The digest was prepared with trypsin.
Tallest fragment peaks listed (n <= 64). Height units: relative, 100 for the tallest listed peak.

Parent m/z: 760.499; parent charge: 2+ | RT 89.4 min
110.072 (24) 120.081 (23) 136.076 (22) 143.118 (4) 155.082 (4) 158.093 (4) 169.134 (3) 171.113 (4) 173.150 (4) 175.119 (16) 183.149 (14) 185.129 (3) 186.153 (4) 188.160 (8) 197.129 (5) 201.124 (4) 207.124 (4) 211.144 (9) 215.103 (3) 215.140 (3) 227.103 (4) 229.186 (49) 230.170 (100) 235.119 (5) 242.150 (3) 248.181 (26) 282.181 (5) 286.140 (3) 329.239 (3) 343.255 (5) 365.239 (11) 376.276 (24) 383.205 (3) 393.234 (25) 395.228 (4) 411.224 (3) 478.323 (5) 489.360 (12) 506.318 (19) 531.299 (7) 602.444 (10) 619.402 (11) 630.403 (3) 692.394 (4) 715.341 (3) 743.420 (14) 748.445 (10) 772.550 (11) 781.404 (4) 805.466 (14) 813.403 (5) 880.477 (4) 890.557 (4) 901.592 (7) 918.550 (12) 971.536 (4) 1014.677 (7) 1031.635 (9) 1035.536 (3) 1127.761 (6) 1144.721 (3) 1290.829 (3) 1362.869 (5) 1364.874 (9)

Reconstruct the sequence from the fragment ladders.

A neutral mass of 1518.983 Da follows from the precursor at m/z 760.499 with charge 2+.

Stepping through the y ions from the C-terminus, beginning from water plus a proton (19.018):
y1 376.276: +357.258 = K(+229.16)
y2 489.360: +113.084 = L/I
y3 602.444: +113.084 = L/I
y5 772.550: +170.106 = tentatively A + V, or G + L/I, order unknown
y6 901.592: +129.042 = E
y7 1014.677: +113.085 = L/I
y8 1127.761: +113.084 = L/I
Gap from the last y ion to MH+: 392.23 = Y with the terminal +229.16

b ions: N-terminus first, starting mass one proton (1.007):
b1 393.234: +392.227 = Y with the terminal +229.16
b2 506.318: +113.084 = L/I
b3 619.402: +113.084 = L/I
b4 748.445: +129.043 = E
b5 805.466: +57.021 = G
b6 918.550: +113.084 = L/I
b7 1031.635: +113.085 = L/I
b8 1144.721: +113.086 = L/I
Gap from the last b ion to MH+ - H2O: 357.26 = K(+229.16)

matched_peptide = (+229.16)-YLLEGILLK(+229.16); calculated_mass = 1518.979 Da. These steps cannot tell L from I.

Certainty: confident
Explained peaks:
y1 +K(+229.16)	376.276
y2 +L	489.360
y3 +L	602.444
y5 +GI	772.550
y6 +E	901.592
y7 +L	1014.677
y8 +L	1127.761
b1 +(+229.16)-Y	393.234
b2 +L	506.318
b3 +L	619.402
b4 +E	748.445
b5 +G	805.466
b6 +I	918.550
b7 +L	1031.635
b8 +L	1144.721
a1	365.239
a2	478.323
a6	890.557
Imm-Y	136.076
cleaved tag	230.170